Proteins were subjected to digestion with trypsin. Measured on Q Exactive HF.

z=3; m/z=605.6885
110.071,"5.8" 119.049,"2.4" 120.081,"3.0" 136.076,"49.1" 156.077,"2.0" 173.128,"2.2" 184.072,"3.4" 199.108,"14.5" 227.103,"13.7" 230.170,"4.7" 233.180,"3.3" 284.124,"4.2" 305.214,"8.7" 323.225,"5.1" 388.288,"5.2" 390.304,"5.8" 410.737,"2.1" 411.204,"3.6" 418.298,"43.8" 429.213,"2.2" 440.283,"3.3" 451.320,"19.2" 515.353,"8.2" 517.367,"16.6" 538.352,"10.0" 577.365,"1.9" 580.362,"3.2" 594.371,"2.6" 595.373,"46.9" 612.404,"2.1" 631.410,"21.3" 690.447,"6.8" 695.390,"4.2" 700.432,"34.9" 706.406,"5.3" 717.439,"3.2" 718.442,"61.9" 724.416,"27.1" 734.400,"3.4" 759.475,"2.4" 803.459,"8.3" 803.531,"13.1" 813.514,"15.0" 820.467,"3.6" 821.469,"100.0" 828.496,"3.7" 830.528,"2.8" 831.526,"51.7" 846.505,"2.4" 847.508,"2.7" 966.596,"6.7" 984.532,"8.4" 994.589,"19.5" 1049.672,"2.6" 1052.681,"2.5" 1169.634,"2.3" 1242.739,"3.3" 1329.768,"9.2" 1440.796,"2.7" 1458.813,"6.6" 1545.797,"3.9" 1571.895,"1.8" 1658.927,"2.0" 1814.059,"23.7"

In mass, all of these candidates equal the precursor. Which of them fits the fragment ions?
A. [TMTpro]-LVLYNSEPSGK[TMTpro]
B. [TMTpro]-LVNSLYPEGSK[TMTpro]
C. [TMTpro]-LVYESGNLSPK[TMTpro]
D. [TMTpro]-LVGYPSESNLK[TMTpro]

Best fit: B

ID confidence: confident, 99%
Peak annotations:
- Imm-Y, 136.076
- int PE-CO, 199.108
- int PE, 227.103
- int PEG, 284.124
- tag ion, 305.214
- a1, 390.304
- b1, 418.298
- y1, 451.320
- b2, 517.367
- y2, 538.352
- y3-H2O, 577.365
- y3, 595.373
- b3, 631.410
- a4, 690.447
- b4-H2O, 700.432
- y4-H2O, 706.406
- b4, 718.442
- y4, 724.416
- y5-H2O, 803.459
- a5, 803.531
- b5-H2O, 813.514
- y5, 821.469
- b5, 831.526
- a6, 966.596
- y6, 984.532
- b6, 994.589